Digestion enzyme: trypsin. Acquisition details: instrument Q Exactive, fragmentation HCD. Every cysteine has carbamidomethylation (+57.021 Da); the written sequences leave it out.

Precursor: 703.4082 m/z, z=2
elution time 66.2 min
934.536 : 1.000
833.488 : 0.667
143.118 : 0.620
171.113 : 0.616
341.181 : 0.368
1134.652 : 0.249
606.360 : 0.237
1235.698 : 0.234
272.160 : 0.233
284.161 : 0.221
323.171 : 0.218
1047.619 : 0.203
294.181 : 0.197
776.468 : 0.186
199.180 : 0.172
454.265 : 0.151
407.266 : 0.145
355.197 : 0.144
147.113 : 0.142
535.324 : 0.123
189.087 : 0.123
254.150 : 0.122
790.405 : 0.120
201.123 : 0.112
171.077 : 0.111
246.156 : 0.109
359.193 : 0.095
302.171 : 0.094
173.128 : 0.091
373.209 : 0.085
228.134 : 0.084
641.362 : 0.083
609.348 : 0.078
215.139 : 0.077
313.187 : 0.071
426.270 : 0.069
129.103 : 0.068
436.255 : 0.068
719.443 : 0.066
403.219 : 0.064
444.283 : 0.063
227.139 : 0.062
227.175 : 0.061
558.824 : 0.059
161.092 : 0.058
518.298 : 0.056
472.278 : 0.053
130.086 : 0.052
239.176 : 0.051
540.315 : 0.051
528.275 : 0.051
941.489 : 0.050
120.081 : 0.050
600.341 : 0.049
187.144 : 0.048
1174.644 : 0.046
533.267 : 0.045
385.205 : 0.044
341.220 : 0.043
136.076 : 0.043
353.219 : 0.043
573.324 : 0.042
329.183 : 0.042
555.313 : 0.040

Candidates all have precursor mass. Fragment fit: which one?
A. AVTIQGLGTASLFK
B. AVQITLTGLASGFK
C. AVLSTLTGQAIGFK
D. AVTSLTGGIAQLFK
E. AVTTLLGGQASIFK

D fits best. Tally of matched b and y ions: 7 for A, 4 for B, 8 for C, 17 for D and 8 for E.

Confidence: near certain, 99%
Fragment ions:
y9 934.536
y8 833.488
a2 143.118
b2 171.113
b4-H2O 341.181
y11 1134.652
y5 606.360
y12 1235.698
b3 272.160
internal TSL-H2O 284.161
y10 1047.619
y2 294.181
y7 776.468
b5-H2O 454.265
y3 407.266
y1 147.113
y4 535.324
internal TS 189.087
b3-H2O 254.150
internal VT 201.123
internal TS-H2O 171.077
b4 359.193
internal TSL 302.171
internal VT-CO 173.128
internal GGI 228.134
y12-H2O++ 609.348
internal LT 215.139
internal IAQ 313.187
internal IAQL 426.270
y1-H2O 129.103
y6 719.443
internal TSLT 403.219
a5 444.283
y11-H2O++ 558.824
internal TS-CO 161.092
y4-NH3 518.298
b5 472.278
y1-NH3 130.086
immonium F 120.081
internal LT-CO 187.144
b6 573.324
internal LTGG 329.183
b6-H2O 555.313